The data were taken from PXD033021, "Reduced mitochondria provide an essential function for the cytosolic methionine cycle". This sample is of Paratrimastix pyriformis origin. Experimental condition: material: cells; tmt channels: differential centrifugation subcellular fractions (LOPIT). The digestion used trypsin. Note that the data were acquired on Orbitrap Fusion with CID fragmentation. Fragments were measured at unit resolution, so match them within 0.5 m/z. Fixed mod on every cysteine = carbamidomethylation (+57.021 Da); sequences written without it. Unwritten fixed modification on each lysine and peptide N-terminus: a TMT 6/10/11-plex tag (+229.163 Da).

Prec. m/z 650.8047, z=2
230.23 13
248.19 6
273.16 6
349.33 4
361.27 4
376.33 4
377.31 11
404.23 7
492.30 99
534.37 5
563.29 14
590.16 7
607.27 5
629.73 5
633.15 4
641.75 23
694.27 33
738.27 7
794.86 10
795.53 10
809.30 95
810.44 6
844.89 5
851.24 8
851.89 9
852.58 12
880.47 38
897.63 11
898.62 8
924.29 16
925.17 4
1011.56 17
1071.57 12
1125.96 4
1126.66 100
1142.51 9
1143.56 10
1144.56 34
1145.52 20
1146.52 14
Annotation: 607.27 (y4), 738.27 (y5 +M), 809.30 (y6 +A), 924.29 (y7 +D), 377.31 (b1 +F), 492.30 (b2 +D), 563.29 (b3 +A), 694.27 (b4 +M), 880.47 (b5 +W), 1011.56 (b6 +M), 1126.66 (b7 +D), 273.16 (y2-NH3), 404.23 (y3-NH3), 590.16 (y4-NH3), 349.33 (a1), 641.75 (p-H2O 2+), 810.44 (y6 M+1), 925.17 (y7 M+1)
First choice: FDAMWMDR - 0.99
Mods: only the fixed ones
Calculated mass: 1299.5943 Da
Error: +0.4 ppm
Matched intensity: 69%
Bond coverage: 7 of 7
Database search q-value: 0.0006
Measured neutral mass: 1299.595 Da
Residues whose order the peaks leave open: none